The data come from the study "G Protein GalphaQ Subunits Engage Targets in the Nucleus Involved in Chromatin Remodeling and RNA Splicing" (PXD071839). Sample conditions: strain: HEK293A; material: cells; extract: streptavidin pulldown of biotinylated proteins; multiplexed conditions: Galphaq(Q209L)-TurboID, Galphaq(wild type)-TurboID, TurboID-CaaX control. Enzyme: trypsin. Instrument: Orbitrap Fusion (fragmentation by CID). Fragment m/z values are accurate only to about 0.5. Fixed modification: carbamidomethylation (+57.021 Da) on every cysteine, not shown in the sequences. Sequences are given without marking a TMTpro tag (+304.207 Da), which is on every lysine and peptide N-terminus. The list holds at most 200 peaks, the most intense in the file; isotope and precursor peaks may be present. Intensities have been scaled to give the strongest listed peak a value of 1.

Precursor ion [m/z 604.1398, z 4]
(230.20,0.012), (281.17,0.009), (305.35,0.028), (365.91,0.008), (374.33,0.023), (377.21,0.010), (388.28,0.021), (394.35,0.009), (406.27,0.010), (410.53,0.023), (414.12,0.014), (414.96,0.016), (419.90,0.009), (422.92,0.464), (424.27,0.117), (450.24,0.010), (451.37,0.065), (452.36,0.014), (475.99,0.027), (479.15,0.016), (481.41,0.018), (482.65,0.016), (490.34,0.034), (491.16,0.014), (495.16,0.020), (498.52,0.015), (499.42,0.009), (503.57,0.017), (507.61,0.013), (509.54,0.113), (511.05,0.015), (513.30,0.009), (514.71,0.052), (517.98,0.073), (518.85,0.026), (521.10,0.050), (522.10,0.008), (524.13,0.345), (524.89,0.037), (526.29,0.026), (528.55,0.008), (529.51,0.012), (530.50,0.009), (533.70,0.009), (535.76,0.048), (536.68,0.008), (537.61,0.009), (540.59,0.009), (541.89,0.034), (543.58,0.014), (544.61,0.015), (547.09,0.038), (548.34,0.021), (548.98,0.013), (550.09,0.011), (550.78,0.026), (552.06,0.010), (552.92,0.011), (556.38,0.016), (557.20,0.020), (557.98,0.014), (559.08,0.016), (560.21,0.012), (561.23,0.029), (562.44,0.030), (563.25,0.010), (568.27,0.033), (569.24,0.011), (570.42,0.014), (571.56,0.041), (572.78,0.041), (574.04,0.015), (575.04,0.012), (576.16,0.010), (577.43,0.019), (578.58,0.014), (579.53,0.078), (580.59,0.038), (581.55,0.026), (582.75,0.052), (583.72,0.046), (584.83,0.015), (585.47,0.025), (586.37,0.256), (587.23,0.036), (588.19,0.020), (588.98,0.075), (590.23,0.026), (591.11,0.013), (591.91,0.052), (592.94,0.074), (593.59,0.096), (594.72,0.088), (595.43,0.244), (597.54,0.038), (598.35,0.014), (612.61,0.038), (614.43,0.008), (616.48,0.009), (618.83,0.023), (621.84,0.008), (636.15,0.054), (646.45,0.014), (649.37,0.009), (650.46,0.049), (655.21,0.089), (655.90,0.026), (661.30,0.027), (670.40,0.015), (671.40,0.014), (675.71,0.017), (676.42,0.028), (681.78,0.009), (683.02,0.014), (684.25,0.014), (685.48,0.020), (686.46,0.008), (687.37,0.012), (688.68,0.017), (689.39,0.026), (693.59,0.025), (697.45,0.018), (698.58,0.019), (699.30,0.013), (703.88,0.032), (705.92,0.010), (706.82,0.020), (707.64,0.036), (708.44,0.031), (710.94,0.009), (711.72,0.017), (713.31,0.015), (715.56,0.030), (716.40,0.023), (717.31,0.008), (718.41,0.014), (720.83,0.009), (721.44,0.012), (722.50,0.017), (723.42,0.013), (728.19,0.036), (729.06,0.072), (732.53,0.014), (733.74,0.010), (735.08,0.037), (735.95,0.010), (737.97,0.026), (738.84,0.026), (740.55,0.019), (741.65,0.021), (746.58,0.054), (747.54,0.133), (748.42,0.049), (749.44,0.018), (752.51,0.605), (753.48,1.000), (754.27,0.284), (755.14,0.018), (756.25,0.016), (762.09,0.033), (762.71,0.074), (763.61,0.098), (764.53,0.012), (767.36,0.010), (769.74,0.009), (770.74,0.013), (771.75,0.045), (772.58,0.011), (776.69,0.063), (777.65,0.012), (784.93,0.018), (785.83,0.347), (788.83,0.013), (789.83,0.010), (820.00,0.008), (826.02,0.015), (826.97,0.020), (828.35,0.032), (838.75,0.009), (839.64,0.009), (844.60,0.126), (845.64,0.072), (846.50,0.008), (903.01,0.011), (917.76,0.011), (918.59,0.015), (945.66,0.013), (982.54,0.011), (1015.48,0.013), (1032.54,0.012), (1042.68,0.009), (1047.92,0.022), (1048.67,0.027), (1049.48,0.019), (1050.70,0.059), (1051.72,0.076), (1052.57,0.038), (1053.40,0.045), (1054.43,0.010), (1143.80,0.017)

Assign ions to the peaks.
451.37 y1 +K | 579.53 y2 +Q | 650.46 y3 +A | 747.54 y4 +P | 844.60 y5 +P | 422.92 y5++ | 524.13 y7++ +TT | 785.83 b6++ | 655.21 b10+++ | 452.36 y1 13C | 580.59 y2 13C | 748.42 y4 13C | 845.64 y5 13C

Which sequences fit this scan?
{"TKKPTTPPAQK": "confident, 99%"}

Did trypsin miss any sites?
1 in total, after K2.

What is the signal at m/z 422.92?
The peak at m/z 422.92 is the ion y5++, which here means the last 5 residues (PPAQK), charge 2+.

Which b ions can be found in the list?
b6 and b10.

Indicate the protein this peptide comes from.
Zinc finger protein 64 (ZFP64, Q9NTW7), residues 132 to 142.